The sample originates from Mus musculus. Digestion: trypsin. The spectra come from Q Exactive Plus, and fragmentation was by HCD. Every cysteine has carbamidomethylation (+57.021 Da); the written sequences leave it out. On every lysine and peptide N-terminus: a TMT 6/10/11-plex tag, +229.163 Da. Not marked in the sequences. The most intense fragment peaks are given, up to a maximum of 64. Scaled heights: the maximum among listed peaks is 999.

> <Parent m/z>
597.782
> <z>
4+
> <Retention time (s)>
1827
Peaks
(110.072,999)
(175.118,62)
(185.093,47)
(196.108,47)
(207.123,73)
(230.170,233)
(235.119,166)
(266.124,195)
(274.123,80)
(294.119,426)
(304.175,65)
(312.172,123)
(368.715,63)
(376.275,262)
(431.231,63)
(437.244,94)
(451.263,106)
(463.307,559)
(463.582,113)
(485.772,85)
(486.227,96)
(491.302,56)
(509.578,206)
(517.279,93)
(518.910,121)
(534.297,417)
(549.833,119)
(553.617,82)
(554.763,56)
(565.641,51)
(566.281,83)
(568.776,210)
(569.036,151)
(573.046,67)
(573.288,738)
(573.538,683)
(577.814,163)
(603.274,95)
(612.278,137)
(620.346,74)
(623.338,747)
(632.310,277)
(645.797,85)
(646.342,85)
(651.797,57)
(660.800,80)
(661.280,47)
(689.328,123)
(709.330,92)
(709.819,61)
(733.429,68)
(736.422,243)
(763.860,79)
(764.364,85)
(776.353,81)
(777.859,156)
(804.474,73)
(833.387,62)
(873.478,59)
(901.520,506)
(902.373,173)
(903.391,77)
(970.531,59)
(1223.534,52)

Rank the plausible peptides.
GTEDGSGS[Phospho]PHSPPHLCSK
Probability: 0.95

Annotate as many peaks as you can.
376.275: y1; 463.307: y2; 623.338: y3; 312.172: y3++; 736.422: y4; 368.715: y4++; 873.478: y5; 437.244: y5++; 970.531: y6; 485.772: y6++; 534.297: y7++; 577.814: y8++; 646.342: y9++; 431.231: y9+++; 463.582: y10+++; 517.279: b3; 632.310: b4; 689.328: b5; 833.387: b7; 612.278: b11-H3PO4++; 660.800: b12-H3PO4++; 709.330: b13-H3PO4++; 777.859: b14-H3PO4++; 573.288: prec-H3PO4++++; 185.093: internal SP; 207.123: internal PH-CO; 235.119: internal PH; 274.123: internal LC; 110.072: imm(H); 230.170: intact tag; 573.538: prec-H3PO4++++ 13C

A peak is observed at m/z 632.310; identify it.
mz=632.310; ion=b4; description=the first 4 residues (GTED), charge 1+

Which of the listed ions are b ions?
b3, b4, b5 and b7.

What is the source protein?
Serine/threonine-protein kinase WNK1 (Wnk1, P83741), residues 2017 to 2034.

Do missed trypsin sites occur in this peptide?
Zero missed sites.